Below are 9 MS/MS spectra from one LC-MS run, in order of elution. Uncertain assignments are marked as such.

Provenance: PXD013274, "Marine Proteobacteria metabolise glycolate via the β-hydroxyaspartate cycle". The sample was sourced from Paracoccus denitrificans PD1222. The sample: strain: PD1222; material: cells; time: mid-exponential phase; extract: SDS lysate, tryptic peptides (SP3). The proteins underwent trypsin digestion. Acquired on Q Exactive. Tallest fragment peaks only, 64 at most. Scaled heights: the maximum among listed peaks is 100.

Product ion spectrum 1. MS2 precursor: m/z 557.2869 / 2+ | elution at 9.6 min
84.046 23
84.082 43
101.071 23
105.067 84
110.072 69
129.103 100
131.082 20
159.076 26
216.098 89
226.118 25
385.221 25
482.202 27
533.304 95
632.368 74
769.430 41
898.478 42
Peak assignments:
533.304,y(5)
632.368,y(6) +V
769.430,y(7) +H
385.221,y(7)²⁺
898.478,y(8) +E
216.098,b(2) +SQ
482.202,b(4) +EH
131.082,internal TG-CO
159.076,internal TG
84.046,imm E-H2O
101.071,imm Q
110.072,imm H
Assignment: SQEHVTGTVR - very likely
Elemental formula: C45H76N16O17; Calculated mass: 1112.5574 Da; Protein match: Argininosuccinate synthase (argG, A1AZB7); Measured neutral mass: 1112.559 Da

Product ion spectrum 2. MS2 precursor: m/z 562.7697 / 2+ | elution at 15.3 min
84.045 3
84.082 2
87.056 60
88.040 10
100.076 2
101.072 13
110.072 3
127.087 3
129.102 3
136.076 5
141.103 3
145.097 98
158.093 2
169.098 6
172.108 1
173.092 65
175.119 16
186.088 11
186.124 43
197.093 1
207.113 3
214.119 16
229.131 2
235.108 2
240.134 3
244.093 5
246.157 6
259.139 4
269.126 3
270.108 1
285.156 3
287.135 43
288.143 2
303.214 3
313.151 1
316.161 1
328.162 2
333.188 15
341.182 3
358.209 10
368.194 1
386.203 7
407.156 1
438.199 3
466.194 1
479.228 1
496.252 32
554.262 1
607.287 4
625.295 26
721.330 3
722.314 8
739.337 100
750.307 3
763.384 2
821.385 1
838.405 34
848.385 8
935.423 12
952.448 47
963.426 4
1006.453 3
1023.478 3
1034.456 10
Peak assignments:
175.119,y(1) +R
246.157,y(2) +A
333.188,y(3) +S
496.252,y(4) +Y
625.295,y(5) +E
313.151,y(5)²⁺
739.337,y(6) +N
838.405,y(7) +V
952.448,y(8) +N
1023.478,y(9) +A
173.092,b(2) +TA
287.135,b(3) +N
386.203,b(4) +V
158.093,y(1)-NH3
229.131,y(2)-NH3
316.161,y(3)-NH3
479.228,y(4)-NH3
607.287,y(5)-H2O
721.330,y(6)-H2O
722.314,y(6)-NH3
821.385,y(7)-NH3
935.423,y(8)-NH3
1006.453,y(9)-NH3
269.126,b(3)-H2O
270.108,b(3)-NH3
368.194,b(4)-H2O
145.097,a(2)
259.139,a(3)
358.209,a(4)
554.262,parent-NH3²⁺
186.088,internal AN
186.124,internal NV-CO
214.119,internal NV
244.093,internal NE
285.156,internal ANV
328.162,internal NVN
407.156,internal NEY
84.045,imm E-H2O
87.056,imm N
136.076,imm Y
Assignment: TANVNEYSAR - near certain
Elemental formula: C46H73N15O18; Calculated mass: 1123.5258 Da; Protein match: Flavin-dependent thymidylate synthase (thyX, A1B0K1); Measured neutral mass: 1123.525 Da

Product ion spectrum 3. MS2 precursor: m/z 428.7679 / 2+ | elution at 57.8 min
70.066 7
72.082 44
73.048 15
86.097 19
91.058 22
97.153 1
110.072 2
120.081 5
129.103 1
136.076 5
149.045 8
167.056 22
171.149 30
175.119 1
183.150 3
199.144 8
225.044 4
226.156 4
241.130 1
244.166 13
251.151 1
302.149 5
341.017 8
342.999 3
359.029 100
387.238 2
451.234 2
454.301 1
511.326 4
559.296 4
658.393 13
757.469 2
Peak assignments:
244.166,y(2) +PK
454.301,y(4) +PL
511.326,y(5) +G
658.393,y(6) +F
757.469,y(7) +V
199.144,b(2) +VV
129.103,y(1)-H2O
226.156,y(2)-H2O
171.149,a(2)
302.149,internal FGP
70.066,imm P
72.082,imm V
86.097,imm L/I
120.081,imm F
Assignment: VVFGPLPK - near certain
Elemental formula: C43H69N9O9; Calculated mass: 855.5218 Da; Protein match: 3-methylmercaptopropionyl-CoA ligase (Pden_1108, A1B122); Measured neutral mass: 855.521 Da

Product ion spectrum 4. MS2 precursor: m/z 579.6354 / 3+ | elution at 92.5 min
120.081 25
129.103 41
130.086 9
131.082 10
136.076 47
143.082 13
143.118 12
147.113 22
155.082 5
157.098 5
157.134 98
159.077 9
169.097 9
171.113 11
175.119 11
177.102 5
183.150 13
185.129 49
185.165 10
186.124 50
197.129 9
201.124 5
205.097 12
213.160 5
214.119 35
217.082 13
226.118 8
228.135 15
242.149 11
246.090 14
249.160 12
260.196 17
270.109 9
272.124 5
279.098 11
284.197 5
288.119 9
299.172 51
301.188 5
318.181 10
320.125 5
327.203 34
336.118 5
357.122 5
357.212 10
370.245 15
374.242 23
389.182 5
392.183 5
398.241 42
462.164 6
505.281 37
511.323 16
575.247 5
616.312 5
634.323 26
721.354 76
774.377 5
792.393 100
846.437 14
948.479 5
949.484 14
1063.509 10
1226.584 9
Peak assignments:
147.113,y(1) +K
260.196,y(2) +L
374.242,y(3) +N
505.281,y(4) +M
634.323,y(5) +E
721.354,y(6) +S
792.393,y(7) +A
948.479,y(9) +GV
1063.509,y(10) +D
1226.584,y(11) +Y
185.129,b(2) +AI
299.172,b(3) +N
398.241,b(4) +V
511.323,b(5) +L
846.437,b(8) +YDG
129.103,y(1)-H2O
130.086,y(1)-NH3
357.212,y(3)-NH3
616.312,y(5)-H2O
774.377,y(7)-H2O
157.134,a(2)
370.245,a(4)
131.082,internal AS-CO
143.118,internal VA-CO
157.098,internal GV
159.077,internal AS
171.113,internal VA
185.165,internal VL-CO
186.124,internal NV-CO
213.160,internal VL
214.119,internal NV
217.082,internal SE
228.135,internal IN
246.090,internal MN
270.109,internal ASE-H2O
272.124,internal DGV
279.098,internal YD
288.119,internal ASE
327.203,internal INV
336.118,internal YDG
392.183,internal LYD
462.164,internal SEMN
136.076,imm Y
Assignment: AINVLYDGVASEMNLK - near certain
Elemental formula: C76H125N19O25S; Calculated mass: 1735.8815 Da; Protein match: D-3-phosphoglycerate dehydrogenase (Pden_0814, A1B082); Measured neutral mass: 1735.884 Da

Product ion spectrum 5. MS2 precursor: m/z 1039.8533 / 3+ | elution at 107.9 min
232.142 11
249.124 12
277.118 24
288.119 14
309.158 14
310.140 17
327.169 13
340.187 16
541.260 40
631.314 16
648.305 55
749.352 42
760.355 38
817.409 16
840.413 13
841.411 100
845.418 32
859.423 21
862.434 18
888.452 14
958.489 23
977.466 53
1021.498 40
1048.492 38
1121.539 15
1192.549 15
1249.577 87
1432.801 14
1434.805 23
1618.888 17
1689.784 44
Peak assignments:
648.305,y(6)
749.352,y(7) +T
862.434,y(8) +L
977.466,y(9) +D
1048.492,y(10) +A
1192.549,y(12) +GS
1249.577,y(13) +G
845.418,y(8)-NH3
1021.498,y(21)-H2O²⁺
288.119,internal ASE
Assignment: KASEMALEVVNATLPNTVGGSADLTGSNNTR - toss-up
Measured neutral mass: 3116.538 Da

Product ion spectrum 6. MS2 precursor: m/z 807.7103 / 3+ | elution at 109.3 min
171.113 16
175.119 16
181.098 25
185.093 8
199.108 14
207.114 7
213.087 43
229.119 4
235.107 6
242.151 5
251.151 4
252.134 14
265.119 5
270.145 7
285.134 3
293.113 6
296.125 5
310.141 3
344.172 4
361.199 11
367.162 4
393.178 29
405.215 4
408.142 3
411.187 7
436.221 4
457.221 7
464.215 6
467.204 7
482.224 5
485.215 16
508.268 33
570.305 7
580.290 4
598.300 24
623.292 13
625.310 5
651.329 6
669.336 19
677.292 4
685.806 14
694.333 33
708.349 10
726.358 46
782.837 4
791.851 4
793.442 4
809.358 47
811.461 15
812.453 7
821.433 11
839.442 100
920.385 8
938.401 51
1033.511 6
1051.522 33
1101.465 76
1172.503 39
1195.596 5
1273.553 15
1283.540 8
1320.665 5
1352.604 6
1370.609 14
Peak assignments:
175.119,y(1) +R
361.199,y(2) +W
508.268,y(3) +F
623.292,y(4) +D
694.333,y(5) +A
809.358,y(6) +D
938.401,y(7) +E
1101.465,y(8) +Y
1172.503,y(9) +A
1273.553,y(10) +T
1370.609,y(11) +P
685.806,y(11)²⁺
791.851,y(13)²⁺ +PD
485.215,b(4)
598.300,b(5) +L
669.336,b(6) +A
726.358,b(7) +G
839.442,b(8) +I
1051.522,b(10) +PD
625.310,b(12)²⁺ +PT
1320.665,b(13) +A
344.172,y(2)-NH3
920.385,y(7)-H2O
1352.604,y(11)-H2O
782.837,y(13)-H2O²⁺
467.204,b(4)-H2O
580.290,b(5)-H2O
651.329,b(6)-H2O
708.349,b(7)-H2O
821.433,b(8)-H2O
1033.511,b(10)-H2O
457.221,a(4)
570.305,a(5)
171.113,internal GI
181.098,internal PT-H2O
185.093,internal PD-CO
199.108,internal PT
207.114,internal AY-CO
213.087,internal PD
235.107,internal AY
242.151,internal LAG
251.151,internal HL
252.134,internal PTA-H2O
265.119,internal YE-CO
270.145,internal PTA
285.134,internal FH
293.113,internal YE
310.141,internal PDP
408.142,internal YED
411.187,internal PDPT
482.224,internal PDPTA
Assignment: EAFHLAGIPDPTAYEDADFWR - near certain
Elemental formula: C112H153N27O34; Calculated mass: 2420.1073 Da; Protein match: 7-cyano-7-deazaguanine synthase (queC, A1B9Q5); Measured neutral mass: 2420.109 Da

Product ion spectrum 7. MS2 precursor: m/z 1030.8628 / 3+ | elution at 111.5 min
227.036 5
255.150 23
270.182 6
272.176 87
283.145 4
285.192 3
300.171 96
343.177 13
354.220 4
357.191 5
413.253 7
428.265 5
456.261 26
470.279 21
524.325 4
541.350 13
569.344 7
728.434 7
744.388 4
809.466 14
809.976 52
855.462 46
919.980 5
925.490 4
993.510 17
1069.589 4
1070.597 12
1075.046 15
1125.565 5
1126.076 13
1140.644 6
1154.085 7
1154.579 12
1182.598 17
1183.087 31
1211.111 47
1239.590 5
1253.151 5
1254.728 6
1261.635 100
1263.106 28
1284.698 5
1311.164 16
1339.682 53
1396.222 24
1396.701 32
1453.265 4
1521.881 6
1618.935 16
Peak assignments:
728.434,y(8)
1284.698,y(14)
855.462,y(18)²⁺
919.980,y(19)²⁺ +E
993.510,y(20)²⁺ +F
1075.046,y(21)²⁺ +Y
1125.565,y(22)²⁺ +T
1154.085,y(23)²⁺ +G
1182.598,y(24)²⁺ +G
1211.111,y(25)²⁺ +G
1261.635,y(26)²⁺ +T
1311.164,y(27)²⁺ +V
1339.682,y(28)²⁺ +G
1396.222,y(29)²⁺ +I
300.171,b(2) +WL
413.253,b(3) +I
470.279,b(4) +G
569.344,b(5) +V
357.191,y(4)-NH3
272.176,a(2)
541.350,a(5)
270.182,internal IGV
1126.076,y(22)²⁺ 13C
1154.579,y(23)²⁺ 13C
Assignment: WLIGVTGGGTYFEPATRPAAMGEALGIGAAR - very likely
Elemental formula: C139H216N38O40S; Calculated mass: 3089.5757 Da; Protein match: Zinc metalloprotease (Pden_3998, A1B970); Measured neutral mass: 3089.567 Da

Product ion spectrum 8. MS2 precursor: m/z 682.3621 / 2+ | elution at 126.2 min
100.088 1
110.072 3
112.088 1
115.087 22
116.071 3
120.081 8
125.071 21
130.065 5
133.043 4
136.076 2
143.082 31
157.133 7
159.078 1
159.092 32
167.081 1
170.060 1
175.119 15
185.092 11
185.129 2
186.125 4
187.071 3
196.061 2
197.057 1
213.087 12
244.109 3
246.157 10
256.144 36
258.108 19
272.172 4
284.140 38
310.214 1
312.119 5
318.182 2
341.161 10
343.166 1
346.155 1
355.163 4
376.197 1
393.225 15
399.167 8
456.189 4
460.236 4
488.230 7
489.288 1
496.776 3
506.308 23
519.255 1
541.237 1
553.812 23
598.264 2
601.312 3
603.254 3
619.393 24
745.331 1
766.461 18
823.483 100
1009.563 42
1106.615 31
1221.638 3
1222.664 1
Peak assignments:
175.119,y(1) +R
246.157,y(2) +A
393.225,y(3) +F
506.308,y(4) +L
619.393,y(5) +I
766.461,y(6) +F
823.483,y(7) +G
1009.563,y(8) +W
1106.615,y(9) +P
553.812,y(9)²⁺
1221.638,y(10) +D
143.082,b(2) +AA
258.108,b(3) +D
355.163,b(4) +P
541.237,b(5) +W
598.264,b(6) +G
745.331,b(7) +F
376.197,y(3)-NH3
489.288,y(4)-NH3
496.776,y(8)-NH3²⁺
125.071,b(2)-H2O
115.087,a(2)
159.078,internal AD-CO
185.092,internal DP-CO
187.071,internal AD
213.087,internal DP
244.109,internal WG
256.144,internal PW-CO
284.140,internal PW
318.182,internal GFI
341.161,internal PWG
399.167,internal DPW
456.189,internal DPWG
488.230,internal PWGF
601.312,internal PWGFI
112.088,imm R-NH3
120.081,imm F
159.092,imm W
Assignment: AADPWGFILFAR - near certain
Elemental formula: C67H94N16O15; Calculated mass: 1362.7085 Da; Protein match: beta-N-acetylhexosaminidase (Pden_1868, A1B371); Measured neutral mass: 1362.710 Da

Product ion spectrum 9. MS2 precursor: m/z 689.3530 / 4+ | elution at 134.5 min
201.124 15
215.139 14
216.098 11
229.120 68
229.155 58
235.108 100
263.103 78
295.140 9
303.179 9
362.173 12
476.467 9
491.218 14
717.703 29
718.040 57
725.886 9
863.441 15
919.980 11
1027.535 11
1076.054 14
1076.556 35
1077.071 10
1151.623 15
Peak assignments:
863.441,y(13)²⁺
919.980,y(14)²⁺ +L
1027.535,y(16)²⁺ +SQ
1076.054,y(17)²⁺ +P
717.703,y(17)³⁺
263.103,b(2) +DF
362.173,b(3) +V
491.218,b(4) +E
235.108,a(2)
201.124,internal VE-CO
216.098,internal SQ
229.120,internal VE
718.040,y(17)³⁺ 13C
1076.556,y(17)²⁺ 13C
Assignment: DFVELPSQLFEHWLERPEVLDR - very likely
Elemental formula: C127H188N32O37; Calculated mass: 2753.3813 Da; Protein match: Peptidyl-dipeptidase Dcp, Metallo peptidase, MEROPS family M03A (Pden_1944, A1B3E3); Measured neutral mass: 2753.383 Da